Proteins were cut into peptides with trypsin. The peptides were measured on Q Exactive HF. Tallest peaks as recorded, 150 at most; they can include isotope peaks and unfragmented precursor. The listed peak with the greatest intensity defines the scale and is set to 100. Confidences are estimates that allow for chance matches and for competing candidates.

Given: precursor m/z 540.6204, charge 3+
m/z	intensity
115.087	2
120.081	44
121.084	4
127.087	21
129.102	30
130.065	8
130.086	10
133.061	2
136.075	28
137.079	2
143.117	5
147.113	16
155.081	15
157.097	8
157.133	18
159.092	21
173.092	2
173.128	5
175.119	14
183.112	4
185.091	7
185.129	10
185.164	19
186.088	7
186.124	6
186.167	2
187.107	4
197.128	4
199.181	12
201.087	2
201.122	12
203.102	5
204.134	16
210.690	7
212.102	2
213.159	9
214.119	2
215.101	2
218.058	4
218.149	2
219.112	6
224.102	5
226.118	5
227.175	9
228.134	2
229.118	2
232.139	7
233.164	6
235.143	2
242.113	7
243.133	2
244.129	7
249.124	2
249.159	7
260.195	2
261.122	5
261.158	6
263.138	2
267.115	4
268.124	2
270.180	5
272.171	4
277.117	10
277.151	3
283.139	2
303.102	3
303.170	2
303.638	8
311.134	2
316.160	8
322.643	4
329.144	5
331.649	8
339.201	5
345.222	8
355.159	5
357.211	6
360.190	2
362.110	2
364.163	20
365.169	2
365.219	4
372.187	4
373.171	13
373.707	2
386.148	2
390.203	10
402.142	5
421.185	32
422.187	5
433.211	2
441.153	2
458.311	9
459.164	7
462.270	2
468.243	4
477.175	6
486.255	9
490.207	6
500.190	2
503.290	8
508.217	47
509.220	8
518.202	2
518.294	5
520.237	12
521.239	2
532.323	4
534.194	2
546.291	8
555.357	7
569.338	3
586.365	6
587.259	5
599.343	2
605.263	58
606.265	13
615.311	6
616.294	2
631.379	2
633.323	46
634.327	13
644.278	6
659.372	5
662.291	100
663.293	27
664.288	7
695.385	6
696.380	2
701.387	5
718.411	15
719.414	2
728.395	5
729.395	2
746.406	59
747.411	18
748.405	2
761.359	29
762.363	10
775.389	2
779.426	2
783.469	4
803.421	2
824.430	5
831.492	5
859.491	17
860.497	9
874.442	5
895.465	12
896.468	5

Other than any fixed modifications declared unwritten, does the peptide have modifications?
Modified: yes (carbamidomethylation on C13).

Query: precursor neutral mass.
The m/z less the proton mass (1.00728), all multiplied by 3, is 1618.839 Da.

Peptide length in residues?
The peptide is 15 residues long.

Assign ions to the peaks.
ion	m/z
y1	147.113
y2	204.134
y3	364.163
y4	421.185
y5	508.217
y7	662.291
y7^2+	331.649
y8	761.359
y9	874.442
b2	244.129
b3	373.171
b4	520.237
b5	633.323
b6	746.406
b6^2+	373.707
b7	859.491
y1-H2O	129.102
y1-NH3	130.086
y2-H2O	186.124
y2-NH3	187.107
y5-H2O	490.207
y6-H2O	587.259
y7-H2O	644.278
y7-H2O^2+	322.643
b2-H2O	226.118
b3-H2O	355.159
b5-H2O	615.311
b5-NH3	616.294
b6-H2O	728.395
a6	718.411
a7	831.492
internal GP-CO	127.087
internal GP	155.081
internal VG	157.097
internal PS	185.091
internal LV-CO	185.164
internal II-CO	199.181
internal LV	213.159
internal GC[+57.0215]	218.058
internal GPS-H2O	224.102
internal II	227.175
internal FI-CO	233.164
internal GPS	242.113
internal EF-CO	249.124
internal FI	261.158
internal LVG	270.180
internal EF	277.117
internal SGC[+57.0215]G	362.110
internal EFI	390.203
internal PSGC[+57.0215]	402.142
internal PSGC[+57.0215]G	459.164
internal KEFI	518.294
imm F	120.081
imm F iso1	121.084
internal LV-CO iso1	186.167
y3 iso1	365.169
y4 iso1	422.187
y5 iso1	509.220
b4 iso1	521.239
b5 iso1	634.327
y7 iso1	663.293
a6 iso1	719.414
b6-H2O iso1	729.395
b6 iso1	747.411
y8 iso1	762.363
b7 iso1	860.497

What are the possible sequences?
DKEFIILVGPSGC[+57.0215]GK (high, 99%)

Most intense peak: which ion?
m/z 662.291 is assigned as y7, that is, the last 7 residues (GPSGCGK), charge 1+.

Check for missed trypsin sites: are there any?
After K2; 1 in total.

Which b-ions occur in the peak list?
b2, b3, b4, b5, b6 and b7.